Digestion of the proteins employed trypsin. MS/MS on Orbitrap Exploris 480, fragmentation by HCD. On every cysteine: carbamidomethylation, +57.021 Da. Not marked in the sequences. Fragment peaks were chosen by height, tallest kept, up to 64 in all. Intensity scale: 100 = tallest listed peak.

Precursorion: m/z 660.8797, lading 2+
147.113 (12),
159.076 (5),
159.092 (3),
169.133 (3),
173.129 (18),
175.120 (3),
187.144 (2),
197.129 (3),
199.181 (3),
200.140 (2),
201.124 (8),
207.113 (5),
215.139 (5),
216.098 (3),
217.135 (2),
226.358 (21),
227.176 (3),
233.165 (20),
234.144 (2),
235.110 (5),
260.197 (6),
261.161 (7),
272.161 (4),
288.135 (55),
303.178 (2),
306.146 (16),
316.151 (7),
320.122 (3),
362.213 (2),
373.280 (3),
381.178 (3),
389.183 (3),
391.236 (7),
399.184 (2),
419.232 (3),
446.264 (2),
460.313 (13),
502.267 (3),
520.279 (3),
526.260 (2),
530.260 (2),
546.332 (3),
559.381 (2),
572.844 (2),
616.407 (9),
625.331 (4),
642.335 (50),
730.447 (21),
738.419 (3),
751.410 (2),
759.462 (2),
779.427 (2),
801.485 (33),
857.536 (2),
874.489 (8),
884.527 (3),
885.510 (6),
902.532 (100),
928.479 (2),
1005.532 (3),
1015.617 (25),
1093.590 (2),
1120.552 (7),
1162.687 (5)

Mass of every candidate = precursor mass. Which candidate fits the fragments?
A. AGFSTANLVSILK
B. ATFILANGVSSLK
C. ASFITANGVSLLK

Option: C; peptide: ASFITANGVSLLK. Count the b and y ions that match: 6 for A, 3 for B and 15 for C.

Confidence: near certain
Marked peaks: y(1)+ at 147.113; b(2)+ at 159.076; internal IT-CO at 187.144; internal IT-H2O at 197.129; internal LL-CO at 199.181; internal SF-CO at 207.113; internal IT at 215.139; internal LL at 227.176; internal FI-CO at 233.165; internal SF at 235.110; y(2)+ at 260.197; internal FI at 261.161; b(3)-H2O+ at 288.135; b(3)+ at 306.146; y(3)+ at 373.280; a(4)+ at 391.236; b(4)+ at 419.232; y(4)+ at 460.313; b(5)-H2O+ at 502.267; b(5)+ at 520.279; y(5)+ at 559.381; y(11)-H2O++ at 572.844; y(6)+ at 616.407; y(7)+ at 730.447; y(8)+ at 801.485; y(9)-H2O+ at 884.527; y(9)-NH3+ at 885.510; y(9)+ at 902.532; y(10)+ at 1015.617; y(11)+ at 1162.687
Probably co-isolated: SLDMDSIIAEVK/2 at m/z 660.84, with b(2)+ at 201.124; b(3)+ at 316.151; y(4)+ at 446.264; y(7)+ at 759.462; y(8)+ at 874.489; y(9)+ at 1005.532; y(10)+ at 1120.552